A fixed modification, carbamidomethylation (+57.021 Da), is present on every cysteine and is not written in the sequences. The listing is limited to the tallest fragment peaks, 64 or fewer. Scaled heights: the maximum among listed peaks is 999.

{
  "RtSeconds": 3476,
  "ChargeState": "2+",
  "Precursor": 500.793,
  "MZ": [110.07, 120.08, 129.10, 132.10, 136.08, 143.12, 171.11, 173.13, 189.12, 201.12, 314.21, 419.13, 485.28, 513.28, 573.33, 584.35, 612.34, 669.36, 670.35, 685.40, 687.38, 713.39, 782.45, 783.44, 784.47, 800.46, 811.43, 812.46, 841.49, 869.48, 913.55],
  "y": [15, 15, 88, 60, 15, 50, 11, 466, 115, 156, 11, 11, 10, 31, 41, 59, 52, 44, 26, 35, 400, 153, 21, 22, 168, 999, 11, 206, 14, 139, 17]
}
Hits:
#1 SLLNRDLGL (confidence 45%)
#2 SLNLRDLGL (confidence 30%)
Neutral mass: 999.571 Da
Fragment ions (best match):
- 132.10: y1
- 171.11: y2-H2O
- 173.13: a2
- 189.12: y2
- 201.12: b2
- 314.21: b3
- 573.33: y5
- 584.35: b5
- 669.36: y6-H2O
- 670.35: y6-NH3
- 687.38: y6
- 782.45: y7-H2O
- 783.44: y7-NH3
- 784.47: a7
- 800.46: y7
- 812.46: b7
- 841.49: a8
- 869.48: b8
- 913.55: y8

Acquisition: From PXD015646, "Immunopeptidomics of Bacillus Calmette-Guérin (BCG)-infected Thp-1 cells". Sample conditions: organism: Homo sapiens infected with Mycobacterium bovis BCG; strain: THP-1; material: macrophage-like cells (PMA-differentiated); treatment: infection with BCG-GFP; extract: HLA class I-bound peptides (W6/32 immunoprecipitation); fraction: pooled even HPLC fractions. No digest: the peptides were measured without adding a protease. Acquired on Orbitrap Fusion Lumos.